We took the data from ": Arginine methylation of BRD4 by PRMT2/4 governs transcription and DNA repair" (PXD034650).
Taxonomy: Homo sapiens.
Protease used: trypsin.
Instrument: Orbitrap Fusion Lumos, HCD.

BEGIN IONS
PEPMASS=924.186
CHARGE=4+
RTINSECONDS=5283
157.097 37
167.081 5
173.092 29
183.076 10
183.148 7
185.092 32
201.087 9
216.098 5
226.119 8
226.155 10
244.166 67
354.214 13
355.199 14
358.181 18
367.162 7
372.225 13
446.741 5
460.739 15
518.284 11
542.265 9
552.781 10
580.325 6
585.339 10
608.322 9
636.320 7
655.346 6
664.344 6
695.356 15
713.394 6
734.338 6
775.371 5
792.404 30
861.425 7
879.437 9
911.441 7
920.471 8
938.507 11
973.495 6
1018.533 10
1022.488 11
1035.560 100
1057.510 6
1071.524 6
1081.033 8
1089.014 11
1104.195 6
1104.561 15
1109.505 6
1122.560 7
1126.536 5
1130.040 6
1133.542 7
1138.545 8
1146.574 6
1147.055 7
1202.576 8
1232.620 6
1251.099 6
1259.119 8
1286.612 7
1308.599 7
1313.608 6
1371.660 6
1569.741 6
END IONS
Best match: EAPSPLM(+15.99)IHSPQMSQFQSLTHQS(+79.97)PPQQNVQPK
Estimated probability: 0.85
Modifications: oxidation on M7 and phosphorylation on S23; Molecular formula: C156H246N45O53PS2; Protein match: Bromodomain-containing protein 4 (BRD4, O60885); Organism: Homo sapiens; Precursor neutral mass: 3692.715 Da
Peak annotations: int(PS-CO) 157.10 | int(PS-H2O) 167.08 | a2 173.09 | b2-H2O 183.08 | int(PS) 185.09 | b2 201.09 | int(SQ) 216.10 | int(PQ) 226.12 | y2-H2O 226.16 | y2 244.17 | y3-H2O 354.21 | y3-NH3 355.20 | int(PLM(+15.99)) 358.18 | b4-H2O 367.16 | y3 372.23 | y9++ 518.28 | int(PSPLM(+15.99)) 542.27 | y5 585.34 | int(PLM(+15.99)IH) 608.32 | int(PSPLM(+15.99)I) 655.35 | int(PPQQNV) 664.34 | int(PLM(+15.99)IHS) 695.36 | y6 713.39 | y12++ 734.34 | y8 938.51 | y17-H3PO4++ 973.50 | y9-NH3 1018.53 | y17++ 1022.49 | y9 1035.56 | y19++ 1130.04 | y20-H3PO4++ 1146.57 | y22-H3PO4++ 1259.12 | b12-H2O 1286.61